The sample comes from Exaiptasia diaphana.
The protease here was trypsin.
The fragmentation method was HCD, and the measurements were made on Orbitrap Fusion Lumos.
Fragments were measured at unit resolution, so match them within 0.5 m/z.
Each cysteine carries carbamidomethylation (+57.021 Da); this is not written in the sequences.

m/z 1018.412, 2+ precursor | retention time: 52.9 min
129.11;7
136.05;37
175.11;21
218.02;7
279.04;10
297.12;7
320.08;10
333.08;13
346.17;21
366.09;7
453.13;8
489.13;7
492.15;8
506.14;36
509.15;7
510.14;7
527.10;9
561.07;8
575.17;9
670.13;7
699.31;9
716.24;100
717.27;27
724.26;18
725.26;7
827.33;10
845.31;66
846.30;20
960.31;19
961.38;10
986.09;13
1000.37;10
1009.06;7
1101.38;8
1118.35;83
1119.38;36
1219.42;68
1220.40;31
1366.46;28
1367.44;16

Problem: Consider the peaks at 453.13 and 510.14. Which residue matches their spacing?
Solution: Gap: 57.01 | Match: glycine (G) | Residue mass: 57.02

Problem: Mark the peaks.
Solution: immonium Y 136.05; y1+ or b2+ 175.11; b3-H2O+ 320.08; y3+ 346.17; b4+ 453.13; y4-NH3+ 489.13; b5-H2O+ 492.15; y4+ 506.14; y9++ 509.15; b5+ 510.14; b6+ 670.13; y6-NH3+ 699.31; y6+ 716.24; y6+ isotope 717.27; y7-H2O+ 827.33; y7+ 845.31; y7+ isotope 846.30; y8+ 960.31; y8+ isotope 961.38; y9-NH3+ 1000.37; y10-NH3+ 1101.38; y10+ 1118.35; y10+ isotope 1119.38; y11+ 1219.42; y11+ isotope 1220.40; y12+ 1366.46; y12+ isotope 1367.44

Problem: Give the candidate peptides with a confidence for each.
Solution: SSYDGCFTTGDEPICGNR - secure